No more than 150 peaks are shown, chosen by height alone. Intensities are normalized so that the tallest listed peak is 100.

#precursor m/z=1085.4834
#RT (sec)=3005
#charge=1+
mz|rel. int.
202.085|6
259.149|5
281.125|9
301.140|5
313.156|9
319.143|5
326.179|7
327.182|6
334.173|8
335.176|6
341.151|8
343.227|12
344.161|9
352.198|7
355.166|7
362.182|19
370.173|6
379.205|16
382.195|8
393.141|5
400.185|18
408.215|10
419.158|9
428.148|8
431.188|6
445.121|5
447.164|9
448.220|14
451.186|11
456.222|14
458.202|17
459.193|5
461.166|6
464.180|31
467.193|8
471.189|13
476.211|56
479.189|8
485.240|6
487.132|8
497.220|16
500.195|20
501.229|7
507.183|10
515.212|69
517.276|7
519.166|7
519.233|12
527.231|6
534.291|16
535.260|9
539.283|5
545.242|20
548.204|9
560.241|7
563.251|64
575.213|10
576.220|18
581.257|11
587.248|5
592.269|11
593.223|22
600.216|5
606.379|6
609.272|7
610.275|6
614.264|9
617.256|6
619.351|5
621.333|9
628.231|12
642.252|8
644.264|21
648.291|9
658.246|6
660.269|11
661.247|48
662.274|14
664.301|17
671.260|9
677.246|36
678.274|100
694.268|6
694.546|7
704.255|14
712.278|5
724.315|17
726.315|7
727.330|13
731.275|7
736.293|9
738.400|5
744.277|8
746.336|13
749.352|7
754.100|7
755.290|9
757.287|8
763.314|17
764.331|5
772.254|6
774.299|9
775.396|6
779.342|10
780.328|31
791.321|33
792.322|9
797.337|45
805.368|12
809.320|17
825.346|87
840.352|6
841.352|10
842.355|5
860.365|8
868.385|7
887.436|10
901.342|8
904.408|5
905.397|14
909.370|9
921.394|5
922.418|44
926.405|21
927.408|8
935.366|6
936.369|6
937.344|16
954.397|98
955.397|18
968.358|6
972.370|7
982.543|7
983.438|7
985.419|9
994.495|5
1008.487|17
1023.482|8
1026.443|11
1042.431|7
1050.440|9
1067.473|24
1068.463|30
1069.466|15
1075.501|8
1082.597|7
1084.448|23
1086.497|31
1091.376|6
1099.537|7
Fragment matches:
313.156: internal PTN
334.173: a3
362.182: b3
400.185: internal PTNS
408.215: y3
448.220: a4
458.202: b4-H2O
459.193: b4-NH3
464.180: internal NSDF
476.211: b4
515.212: internal PTNSD
535.260: a5
545.242: b5-H2O
563.251: b5
592.269: y5-H2O
660.269: b6-H2O
661.247: b6-NH3
662.274: internal PTNSDF
678.274: b6
724.315: y6
825.346: b7
904.408: y8-H2O
905.397: y8-NH3
922.418: y8
926.405: a8
927.408: a8 13C
936.369: b8-H2O
937.344: b8-NH3
954.397: b8
955.397: b8 13C
1067.473: parent-H2O
1068.463: parent-NH3
1069.466: parent-NH3 13C
Candidate: YPTNSDFEL [99%]
PTMs: none; Formula: C49H68N10O18; Mass error: +4.4 ppm; Intensity explained: 44%; Bonds covered: 7 of 8; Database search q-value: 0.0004; Taxon: Homo sapiens; Order taken from the database: P2-T3

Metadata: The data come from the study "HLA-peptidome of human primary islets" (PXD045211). Biological source: Homo sapiens. Sample details: material: pancreatic islets; clinical group: non-diabetic donor; treatment: none (untreated); extract: HLA class I-bound peptides (W6/32 immunoprecipitation). There was no protease digestion in this experiment. Which instrument? timsTOF SCP.